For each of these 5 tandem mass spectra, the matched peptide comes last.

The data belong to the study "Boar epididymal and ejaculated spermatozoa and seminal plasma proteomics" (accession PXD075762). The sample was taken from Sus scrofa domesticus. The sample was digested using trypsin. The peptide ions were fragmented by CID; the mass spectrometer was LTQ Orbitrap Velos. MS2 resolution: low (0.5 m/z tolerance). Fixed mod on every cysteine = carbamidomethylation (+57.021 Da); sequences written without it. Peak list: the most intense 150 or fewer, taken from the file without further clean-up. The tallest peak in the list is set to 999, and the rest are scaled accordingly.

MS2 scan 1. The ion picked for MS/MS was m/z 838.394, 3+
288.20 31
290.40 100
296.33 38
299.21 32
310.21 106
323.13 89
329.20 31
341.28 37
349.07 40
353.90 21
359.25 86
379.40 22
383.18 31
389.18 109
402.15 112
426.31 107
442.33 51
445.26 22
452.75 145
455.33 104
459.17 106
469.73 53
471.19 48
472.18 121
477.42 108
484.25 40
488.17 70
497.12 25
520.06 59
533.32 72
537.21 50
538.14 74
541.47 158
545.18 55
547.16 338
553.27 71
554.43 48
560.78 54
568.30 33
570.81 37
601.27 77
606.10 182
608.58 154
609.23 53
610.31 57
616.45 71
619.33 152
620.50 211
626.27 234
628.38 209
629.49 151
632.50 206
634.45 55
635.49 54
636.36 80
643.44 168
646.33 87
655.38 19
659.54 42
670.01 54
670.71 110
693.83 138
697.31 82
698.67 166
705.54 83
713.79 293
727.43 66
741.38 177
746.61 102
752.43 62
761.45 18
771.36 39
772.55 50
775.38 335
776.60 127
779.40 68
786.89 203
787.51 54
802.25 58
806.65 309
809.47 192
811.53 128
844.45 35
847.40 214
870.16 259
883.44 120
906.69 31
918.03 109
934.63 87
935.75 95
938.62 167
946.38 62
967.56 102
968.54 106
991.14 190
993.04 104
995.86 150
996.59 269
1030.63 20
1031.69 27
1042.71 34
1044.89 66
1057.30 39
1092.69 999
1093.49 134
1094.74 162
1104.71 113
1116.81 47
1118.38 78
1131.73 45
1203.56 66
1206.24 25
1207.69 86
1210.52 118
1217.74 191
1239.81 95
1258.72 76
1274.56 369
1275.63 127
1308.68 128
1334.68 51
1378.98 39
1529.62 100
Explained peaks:
m/z 288.20: y2 +LR
m/z 628.38: y5 +PNE
m/z 938.62: y7 +YF
m/z 1092.69: y9 +PG
m/z 547.16: y9++
m/z 1239.81: y10 +F
m/z 620.50: y10++
m/z 488.17: b4
m/z 779.40: b6 +YQ
m/z 1274.56: b10
m/z 870.16: b14++
m/z 610.31: y5-H2O
m/z 471.19: b4-NH3
m/z 761.45: b6-H2O
m/z 946.38: b8-H2O
m/z 934.63: b15-H2O++
m/z 1104.71: b18-H2O++
m/z 775.38: y6 or y12++
m/z 1275.63: b10 isotope
Potential peptides:
1. MDQLYQGKM(ox)YFPGYFPNELR: 0.90
Monoisotopic mass: 2512.1555 Da; Share of listed intensity explained: 27%; Precursor neutral mass: 2512.160 Da; Order taken from the database: M1-L4, Y5-Q6, G7-Y10, P12-G13, P16-E18, L19-R20

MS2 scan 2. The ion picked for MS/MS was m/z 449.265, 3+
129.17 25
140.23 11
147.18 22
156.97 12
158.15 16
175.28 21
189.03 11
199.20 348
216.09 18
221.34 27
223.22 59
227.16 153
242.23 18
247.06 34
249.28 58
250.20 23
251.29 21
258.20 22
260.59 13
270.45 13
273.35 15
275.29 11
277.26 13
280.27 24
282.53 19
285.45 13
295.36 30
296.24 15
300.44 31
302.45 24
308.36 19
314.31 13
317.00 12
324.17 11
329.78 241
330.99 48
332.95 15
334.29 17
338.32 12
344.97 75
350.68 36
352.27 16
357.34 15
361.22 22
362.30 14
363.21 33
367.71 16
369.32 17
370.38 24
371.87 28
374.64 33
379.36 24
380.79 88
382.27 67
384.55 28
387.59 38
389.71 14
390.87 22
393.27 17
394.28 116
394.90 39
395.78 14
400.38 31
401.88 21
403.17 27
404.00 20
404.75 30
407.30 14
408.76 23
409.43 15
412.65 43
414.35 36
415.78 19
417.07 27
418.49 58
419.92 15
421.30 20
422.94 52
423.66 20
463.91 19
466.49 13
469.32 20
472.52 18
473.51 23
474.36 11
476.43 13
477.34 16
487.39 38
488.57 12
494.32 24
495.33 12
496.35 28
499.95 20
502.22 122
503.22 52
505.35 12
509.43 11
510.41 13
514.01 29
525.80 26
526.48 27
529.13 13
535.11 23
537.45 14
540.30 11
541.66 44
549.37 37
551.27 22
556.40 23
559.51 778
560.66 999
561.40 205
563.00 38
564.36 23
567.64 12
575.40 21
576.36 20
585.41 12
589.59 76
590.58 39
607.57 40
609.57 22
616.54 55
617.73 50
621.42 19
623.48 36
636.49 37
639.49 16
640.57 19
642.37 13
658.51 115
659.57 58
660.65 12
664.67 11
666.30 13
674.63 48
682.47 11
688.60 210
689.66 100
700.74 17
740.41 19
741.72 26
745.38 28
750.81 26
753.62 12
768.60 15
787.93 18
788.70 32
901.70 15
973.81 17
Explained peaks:
m/z 147.18: y1 +K
m/z 502.22: y6
m/z 559.51: y7 +G
m/z 658.51: y8 +V
m/z 329.78: y8++
m/z 589.59: b5
m/z 688.60: b6 +V
m/z 394.28: b7++ +V
m/z 199.20: b2-NH3
m/z 561.40: a5
m/z 503.22: y6 isotope
m/z 590.58: b5 isotope
m/z 659.57: y8 isotope
m/z 689.66: b6 isotope
Potential peptides:
1. SKIIFVVGGPGSGK: 0.99
Monoisotopic mass: 1344.7765 Da; Share of listed intensity explained: 36%; Precursor neutral mass: 1344.773 Da; Order taken from the database: S1-F5, G9-G13

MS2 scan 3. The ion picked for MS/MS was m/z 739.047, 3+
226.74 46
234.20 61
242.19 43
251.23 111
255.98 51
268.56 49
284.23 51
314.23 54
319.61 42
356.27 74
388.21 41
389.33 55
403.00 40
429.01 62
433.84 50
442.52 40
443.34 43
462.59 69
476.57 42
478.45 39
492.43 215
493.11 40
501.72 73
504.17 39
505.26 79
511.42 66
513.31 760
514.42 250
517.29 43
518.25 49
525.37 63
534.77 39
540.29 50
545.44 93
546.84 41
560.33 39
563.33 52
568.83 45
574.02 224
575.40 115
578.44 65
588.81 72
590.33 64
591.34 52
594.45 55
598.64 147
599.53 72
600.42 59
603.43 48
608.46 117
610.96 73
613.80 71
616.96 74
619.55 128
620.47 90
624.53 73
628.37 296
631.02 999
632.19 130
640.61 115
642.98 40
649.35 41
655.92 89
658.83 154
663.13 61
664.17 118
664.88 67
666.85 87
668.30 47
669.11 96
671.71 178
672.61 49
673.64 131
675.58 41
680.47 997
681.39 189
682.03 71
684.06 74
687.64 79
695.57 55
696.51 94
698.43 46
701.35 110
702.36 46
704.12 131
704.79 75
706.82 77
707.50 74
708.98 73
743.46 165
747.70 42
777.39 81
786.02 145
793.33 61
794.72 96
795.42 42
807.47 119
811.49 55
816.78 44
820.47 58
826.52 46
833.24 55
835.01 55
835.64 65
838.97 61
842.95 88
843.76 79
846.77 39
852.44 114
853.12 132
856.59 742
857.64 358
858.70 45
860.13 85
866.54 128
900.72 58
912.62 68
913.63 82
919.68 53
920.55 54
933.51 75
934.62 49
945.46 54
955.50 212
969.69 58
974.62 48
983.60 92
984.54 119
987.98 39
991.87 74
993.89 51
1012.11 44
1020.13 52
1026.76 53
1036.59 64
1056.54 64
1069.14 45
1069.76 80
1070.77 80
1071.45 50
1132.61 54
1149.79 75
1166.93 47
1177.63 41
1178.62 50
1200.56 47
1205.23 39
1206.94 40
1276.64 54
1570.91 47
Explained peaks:
m/z 513.31: y4
m/z 628.37: y5 +D
m/z 743.46: y6 +D
m/z 856.59: y7 +L
m/z 955.50: y8 +V
m/z 655.92: y17+++
m/z 701.35: y18+++ +H
m/z 251.23: b2 +LH
m/z 563.33: b5 +GVR
m/z 492.43: b9++
m/z 574.02: b10++ +Y
m/z 631.02: b11++ +N
m/z 680.47: b12++ +V
m/z 794.72: b14++ +LD
m/z 545.44: b5-H2O
m/z 842.95: b15-H2O++
m/z 514.42: y4 isotope
m/z 857.64: y7 isotope
Potential peptides:
1. LHGVRDYAAYNVLDDPQLR: 0.99
Monoisotopic mass: 2214.1182 Da; Share of listed intensity explained: 39%; Species: Sus scrofa; Precursor neutral mass: 2214.119 Da; Order taken from the database: G3-R5, D6-A9, P16-R19

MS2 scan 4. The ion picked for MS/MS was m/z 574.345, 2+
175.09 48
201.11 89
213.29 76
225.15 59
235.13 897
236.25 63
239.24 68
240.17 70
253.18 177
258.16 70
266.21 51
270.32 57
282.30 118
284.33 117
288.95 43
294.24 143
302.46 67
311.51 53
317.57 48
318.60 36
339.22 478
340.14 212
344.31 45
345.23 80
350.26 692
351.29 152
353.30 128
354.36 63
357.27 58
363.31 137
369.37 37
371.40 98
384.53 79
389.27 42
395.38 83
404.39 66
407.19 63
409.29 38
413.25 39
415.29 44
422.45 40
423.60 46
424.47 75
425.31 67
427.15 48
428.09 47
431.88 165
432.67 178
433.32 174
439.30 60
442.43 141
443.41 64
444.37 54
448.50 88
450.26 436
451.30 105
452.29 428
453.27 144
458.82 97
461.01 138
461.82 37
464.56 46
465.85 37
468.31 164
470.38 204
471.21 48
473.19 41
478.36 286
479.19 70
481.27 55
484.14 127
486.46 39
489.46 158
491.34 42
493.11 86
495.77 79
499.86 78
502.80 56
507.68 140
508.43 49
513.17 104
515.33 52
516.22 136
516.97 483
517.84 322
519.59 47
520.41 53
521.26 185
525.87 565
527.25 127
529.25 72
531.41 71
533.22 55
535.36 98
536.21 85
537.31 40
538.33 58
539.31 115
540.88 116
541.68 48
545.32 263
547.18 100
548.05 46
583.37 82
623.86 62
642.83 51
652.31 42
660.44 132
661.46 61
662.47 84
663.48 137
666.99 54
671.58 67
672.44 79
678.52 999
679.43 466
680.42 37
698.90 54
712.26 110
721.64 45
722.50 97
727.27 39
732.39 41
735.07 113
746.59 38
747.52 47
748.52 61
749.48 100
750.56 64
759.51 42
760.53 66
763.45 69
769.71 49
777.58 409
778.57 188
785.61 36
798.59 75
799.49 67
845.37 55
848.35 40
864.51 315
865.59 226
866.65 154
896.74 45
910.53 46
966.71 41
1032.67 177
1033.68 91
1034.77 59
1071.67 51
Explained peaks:
m/z 253.18: y2 +HP
m/z 350.26: y3 +P
m/z 478.36: y4 +K
m/z 678.52: y6 +LS
m/z 777.58: y7 +V
m/z 864.51: y8 +S
m/z 489.46: y9++ +I
m/z 284.33: b3 +LGI
m/z 371.40: b4 +S
m/z 470.38: b5 +V
m/z 583.37: b6 +L
m/z 798.59: b8 +SK
m/z 1032.67: b10 +PH
m/z 516.97: b10++
m/z 235.13: y2-H2O
m/z 660.44: y6-H2O
m/z 759.51: y7-H2O
m/z 760.53: y7-NH3
m/z 266.21: b3-H2O
m/z 353.30: b4-H2O
m/z 452.29: b5-H2O
m/z 351.29: y3 isotope
m/z 453.27: b5-H2O isotope
m/z 471.21: b5 isotope
m/z 479.19: y4 isotope
m/z 679.43: y6 isotope
m/z 778.57: y7 isotope
m/z 865.59: y8 isotope
m/z 1033.68: b10 isotope
Potential peptides:
1. LGISVLSKPHP: 0.99
Monoisotopic mass: 1146.6761 Da; Share of listed intensity explained: 41%; Species: Sus scrofa; Precursor neutral mass: 1146.675 Da; Order taken from the database: L1-G2

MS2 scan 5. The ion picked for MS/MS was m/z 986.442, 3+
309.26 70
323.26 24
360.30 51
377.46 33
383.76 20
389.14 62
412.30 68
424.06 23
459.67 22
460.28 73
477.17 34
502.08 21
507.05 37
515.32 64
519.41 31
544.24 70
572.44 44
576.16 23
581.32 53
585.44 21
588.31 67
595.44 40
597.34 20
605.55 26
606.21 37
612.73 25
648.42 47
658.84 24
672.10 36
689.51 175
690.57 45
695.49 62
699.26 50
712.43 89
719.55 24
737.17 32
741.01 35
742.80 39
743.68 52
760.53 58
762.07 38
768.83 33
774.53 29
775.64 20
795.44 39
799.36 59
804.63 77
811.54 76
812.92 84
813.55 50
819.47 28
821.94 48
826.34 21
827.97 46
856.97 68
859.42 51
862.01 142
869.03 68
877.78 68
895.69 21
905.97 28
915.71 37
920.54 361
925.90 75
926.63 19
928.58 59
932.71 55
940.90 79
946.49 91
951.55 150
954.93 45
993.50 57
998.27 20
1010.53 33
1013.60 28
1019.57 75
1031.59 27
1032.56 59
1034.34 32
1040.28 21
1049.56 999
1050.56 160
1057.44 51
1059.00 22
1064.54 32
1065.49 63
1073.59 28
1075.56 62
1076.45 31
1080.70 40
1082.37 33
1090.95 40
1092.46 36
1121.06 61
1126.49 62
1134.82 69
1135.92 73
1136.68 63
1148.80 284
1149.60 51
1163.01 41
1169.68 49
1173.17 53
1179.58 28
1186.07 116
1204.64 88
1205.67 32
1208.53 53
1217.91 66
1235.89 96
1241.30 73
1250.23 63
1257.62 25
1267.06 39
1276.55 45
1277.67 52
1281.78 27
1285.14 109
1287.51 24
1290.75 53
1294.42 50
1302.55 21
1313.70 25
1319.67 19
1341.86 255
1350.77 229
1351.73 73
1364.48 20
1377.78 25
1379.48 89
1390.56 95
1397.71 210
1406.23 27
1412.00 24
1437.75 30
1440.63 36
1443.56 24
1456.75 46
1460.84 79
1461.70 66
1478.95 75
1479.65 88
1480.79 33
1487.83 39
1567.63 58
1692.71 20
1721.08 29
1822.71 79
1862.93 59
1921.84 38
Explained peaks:
m/z 460.28: y4
m/z 689.51: y6 +TQ
m/z 760.53: y7 +A
m/z 920.54: y8 +C
m/z 1049.56: y9 +E
m/z 1148.80: y10 +V
m/z 1235.89: y11 +S
m/z 1350.77: y12 +D
m/z 412.30: b4
m/z 597.34: b6 +NA
m/z 712.43: b7 +D
m/z 859.42: b8 +M(ox)
m/z 946.49: b9 +S
m/z 1075.56: b10 +E
m/z 1204.64: b11 +E
m/z 1479.65: b13 +M(ox)Q
m/z 862.01: b15++ +QD
m/z 1285.14: b23++
m/z 1341.86: b24++ +L
m/z 690.57: y6 isotope
m/z 1050.56: y9 isotope
m/z 1076.45: b10 isotope
m/z 1149.60: y10 isotope
m/z 1205.67: b11 isotope
m/z 1480.79: b13 isotope
Potential peptides:
1. AVIKNADM(ox)SEEM(ox)QQDSVECATQALEK: 0.99
Monoisotopic mass: 2956.3100 Da; Share of listed intensity explained: 38%; Species: Sus scrofa; Precursor neutral mass: 2956.304 Da; Order taken from the database: A1-K4, N5-A6, M12-Q13, T21-Q22, E25-K26